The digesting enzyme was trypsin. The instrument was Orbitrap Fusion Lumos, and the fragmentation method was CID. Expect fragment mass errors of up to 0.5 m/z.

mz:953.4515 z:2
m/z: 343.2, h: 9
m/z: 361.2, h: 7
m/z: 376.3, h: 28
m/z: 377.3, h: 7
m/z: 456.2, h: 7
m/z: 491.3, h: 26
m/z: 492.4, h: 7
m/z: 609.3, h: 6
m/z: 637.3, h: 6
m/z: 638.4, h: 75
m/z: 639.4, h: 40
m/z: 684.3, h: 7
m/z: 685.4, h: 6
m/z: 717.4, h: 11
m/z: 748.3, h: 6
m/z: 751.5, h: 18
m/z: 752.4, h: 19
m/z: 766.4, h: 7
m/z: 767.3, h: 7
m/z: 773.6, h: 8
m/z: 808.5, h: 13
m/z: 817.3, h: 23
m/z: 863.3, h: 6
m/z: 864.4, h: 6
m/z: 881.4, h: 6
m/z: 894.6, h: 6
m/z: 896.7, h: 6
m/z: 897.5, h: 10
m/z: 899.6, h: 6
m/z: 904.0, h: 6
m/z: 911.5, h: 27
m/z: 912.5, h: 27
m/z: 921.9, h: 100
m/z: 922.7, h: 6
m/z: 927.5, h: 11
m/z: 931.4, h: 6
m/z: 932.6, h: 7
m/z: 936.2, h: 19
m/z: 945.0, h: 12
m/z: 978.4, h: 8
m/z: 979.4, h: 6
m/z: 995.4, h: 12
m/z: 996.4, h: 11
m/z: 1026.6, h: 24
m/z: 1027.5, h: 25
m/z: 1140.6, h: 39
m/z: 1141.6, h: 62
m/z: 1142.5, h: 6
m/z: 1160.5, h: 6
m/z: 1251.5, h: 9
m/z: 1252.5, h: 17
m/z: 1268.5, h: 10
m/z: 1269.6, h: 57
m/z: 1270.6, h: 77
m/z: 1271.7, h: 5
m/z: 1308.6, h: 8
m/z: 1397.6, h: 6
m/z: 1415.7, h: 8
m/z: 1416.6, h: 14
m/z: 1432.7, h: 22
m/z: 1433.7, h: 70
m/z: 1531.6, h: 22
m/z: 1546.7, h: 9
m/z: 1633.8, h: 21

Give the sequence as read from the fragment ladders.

A precursor at m/z 953.4515 with charge 2+ means a neutral mass of 1904.888 Da.

y ions read from the C-terminal end; the starting point is water plus a proton (19.018):
y1 376.3: +357.3 = K(+229.16)
y2 491.3: +115.0 = D
y3 638.4: +147.1 = F
y4 751.5: +113.1 = L/I
y5 911.5: +160.0 = C(+57.02)
y6 1026.6: +115.1 = D
y7 1140.6: +114.0 = N
y8 1269.6: +129.0 = E
y9 1432.7: +163.1 = Y
End of the y ladder to MH+: 473.2 = an open gap

In the b series, reading runs from the N-terminus and begins at a proton (1.007):
b ion 361.2: +360.2 = an open gap
b ion 637.3: +276.1 = a gap consistent with E + F, or E + M(+15.99), or L/I + Y
b ion 766.4: +129.1 = E
b ion 995.4: +229.0 = a gap consistent with D + N, or Q + T
b ion 1268.5: +273.1 = a gap consistent with C(+57.02) + L/I, or S + W
Going from the last b ion to the whole peptide (MH+ minus water): 619.4 = an open gap

Between the cleavages of b 361.2 and y 1432.7, by the precursor mass: 113.0 = L/I

Result: <360.2>LYENDC[Carbamidomethyl]LFDK[TMT6plex], incomplete where a mass is shown. Any L could be I.

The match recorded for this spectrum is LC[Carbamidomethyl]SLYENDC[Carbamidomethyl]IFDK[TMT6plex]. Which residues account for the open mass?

360.2 = LC[Carbamidomethyl]S (calculated 360.147)
The peptide's calculated mass is 1904.885 Da.

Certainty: 99%
Peaks accounted for:
m/z 638.4: y3
m/z 1269.6: y8
m/z 639.4: y3 isotope
m/z 1140.6: y7
m/z 376.3: y1
m/z 911.5: y5
m/z 491.3: y2
m/z 1026.6: y6
m/z 1432.7: y9
m/z 751.5: y4
m/z 1252.5: y8-NH3
m/z 995.4: b8
m/z 1268.5: b10
m/z 1251.5: b10-NH3
m/z 343.2: b3-H2O
m/z 978.4: b8-NH3
m/z 773.6: y10++
m/z 766.4: b6
m/z 361.2: b3
m/z 377.3: y1 isotope
m/z 492.4: y2 isotope
m/z 456.2: b4-H2O
m/z 637.3: b5
m/z 863.3: b7-NH3
m/z 979.4: b8-NH3 isotope
m/z 609.3: a5
m/z 894.6: y5-NH3
m/z 1397.6: b11-H2O
m/z 748.3: b6-H2O